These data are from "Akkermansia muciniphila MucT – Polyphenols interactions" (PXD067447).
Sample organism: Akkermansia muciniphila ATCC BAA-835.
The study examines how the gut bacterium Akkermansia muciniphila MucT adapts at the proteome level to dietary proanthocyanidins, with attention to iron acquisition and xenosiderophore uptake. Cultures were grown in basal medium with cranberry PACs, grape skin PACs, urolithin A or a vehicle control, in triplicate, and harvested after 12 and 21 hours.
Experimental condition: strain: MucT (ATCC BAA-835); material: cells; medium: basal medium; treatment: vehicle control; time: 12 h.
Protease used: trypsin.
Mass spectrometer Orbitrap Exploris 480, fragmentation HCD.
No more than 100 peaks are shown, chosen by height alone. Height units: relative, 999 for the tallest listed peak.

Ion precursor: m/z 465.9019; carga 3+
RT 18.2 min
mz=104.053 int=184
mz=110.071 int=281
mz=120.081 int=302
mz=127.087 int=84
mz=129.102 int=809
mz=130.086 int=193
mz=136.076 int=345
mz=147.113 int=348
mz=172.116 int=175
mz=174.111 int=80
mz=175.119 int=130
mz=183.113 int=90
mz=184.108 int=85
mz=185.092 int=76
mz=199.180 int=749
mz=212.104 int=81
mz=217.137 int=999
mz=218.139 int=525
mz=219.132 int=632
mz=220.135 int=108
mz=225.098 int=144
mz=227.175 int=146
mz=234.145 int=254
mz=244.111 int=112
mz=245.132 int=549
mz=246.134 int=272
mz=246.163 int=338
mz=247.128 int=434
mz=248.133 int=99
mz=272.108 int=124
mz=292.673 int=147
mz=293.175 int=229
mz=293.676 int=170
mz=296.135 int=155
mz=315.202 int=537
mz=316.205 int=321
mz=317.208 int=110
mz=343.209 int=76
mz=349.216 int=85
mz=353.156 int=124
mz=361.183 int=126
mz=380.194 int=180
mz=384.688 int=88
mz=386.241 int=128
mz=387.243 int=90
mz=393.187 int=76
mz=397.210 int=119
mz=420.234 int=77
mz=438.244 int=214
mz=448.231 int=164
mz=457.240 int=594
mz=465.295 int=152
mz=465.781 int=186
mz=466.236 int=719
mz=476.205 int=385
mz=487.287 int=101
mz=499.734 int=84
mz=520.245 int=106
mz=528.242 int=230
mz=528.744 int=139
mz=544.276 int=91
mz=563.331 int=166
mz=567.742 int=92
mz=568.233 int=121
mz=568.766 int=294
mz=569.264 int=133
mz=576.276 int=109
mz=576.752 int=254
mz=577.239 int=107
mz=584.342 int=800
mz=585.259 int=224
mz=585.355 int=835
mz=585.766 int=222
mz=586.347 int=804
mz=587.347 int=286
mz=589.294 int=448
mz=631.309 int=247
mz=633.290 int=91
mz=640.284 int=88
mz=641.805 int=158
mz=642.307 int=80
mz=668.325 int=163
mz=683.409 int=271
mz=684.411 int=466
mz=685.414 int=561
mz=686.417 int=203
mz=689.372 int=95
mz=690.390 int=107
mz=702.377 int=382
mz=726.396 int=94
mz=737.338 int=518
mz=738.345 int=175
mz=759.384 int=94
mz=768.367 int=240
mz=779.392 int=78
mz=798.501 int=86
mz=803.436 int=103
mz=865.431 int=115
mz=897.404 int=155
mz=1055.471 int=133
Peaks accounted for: 147.113 y1 +K, 234.145 y2 +S, 397.210 y3 +Y, 544.276 y4 +F, 631.309 y5 +S, 768.367 y6 +H, 384.688 y6(2+), 897.404 y7 +E, 499.734 y8(2+) +T, 1055.471 y9 +G, 528.242 y9(2+), 585.259 y10(2+) +N, 641.805 y11(2+) +L, 227.175 b2 +LL, 129.102 y1-H2O, 130.086 y1-NH3, 576.752 y10-NH3(2+), 633.290 y11-NH3(2+), 199.180 a2, 110.071 immonium H, 120.081 immonium F, 136.076 immonium Y, 528.744 y9(2+) 13C, 642.307 y11(2+) 13C
Possible peptides:
- LLNGTEHSFYSK [99%]
Calculated mass: 1394.6830 Da
Mass error: +0.6 ppm
Intensity explained: 24%
Backbone bonds with an ion: 11 of 11
Source protein: Glycerol-3-phosphate acyltransferase (plsY, B2UQ95)
Location: 200-211
Protein's organism: Akkermansia muciniphila